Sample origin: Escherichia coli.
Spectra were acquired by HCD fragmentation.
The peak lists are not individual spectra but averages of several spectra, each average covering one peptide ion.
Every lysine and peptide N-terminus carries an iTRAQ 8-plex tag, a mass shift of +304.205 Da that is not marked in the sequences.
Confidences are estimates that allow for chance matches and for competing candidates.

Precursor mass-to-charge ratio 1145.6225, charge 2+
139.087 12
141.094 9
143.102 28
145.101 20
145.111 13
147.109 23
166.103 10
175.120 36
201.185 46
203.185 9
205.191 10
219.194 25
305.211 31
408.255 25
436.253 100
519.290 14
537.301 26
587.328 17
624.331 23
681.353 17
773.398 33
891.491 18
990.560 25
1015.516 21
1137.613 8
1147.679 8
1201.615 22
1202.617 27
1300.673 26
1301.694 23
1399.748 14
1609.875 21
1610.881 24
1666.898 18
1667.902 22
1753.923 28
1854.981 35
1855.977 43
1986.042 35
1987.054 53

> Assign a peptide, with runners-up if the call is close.
- MTSGPIVVSVLEGENAVQR (prob. 0.99)

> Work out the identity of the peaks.
175.120 = y1+; 305.211 = tag ion; 408.255 = a1+; 436.253 = b1+; 519.290 = b2-H2O+; 537.301 = b2+; 587.328 = y5+; 624.331 = b3+; 681.353 = b4+; 773.398 = y7+; 891.491 = b6+; 990.560 = b7+; 1015.516 = y9+; 1201.615 = y11+; 1202.617 = y11+ M+1; 1300.673 = y12+; 1301.694 = y12+ M+1; 1399.748 = y13+; 1609.875 = y15+; 1610.881 = y15+ M+1; 1666.898 = y16+; 1667.902 = y16+ M+1; 1753.923 = y17+; 1854.981 = y18+; 1855.977 = y18+ M+1

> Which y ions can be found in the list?
y1, y5, y7, y9, y11, y12, y13, y15, y16, y17 and y18.

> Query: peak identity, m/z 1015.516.
You are looking at y9+ at m/z 1015.516, which corresponds to the last 9 residues (LEGENAVQR), charge 1+.

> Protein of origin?
Nucleoside diphosphate kinase (ndk, P0A763), residues 67 to 85.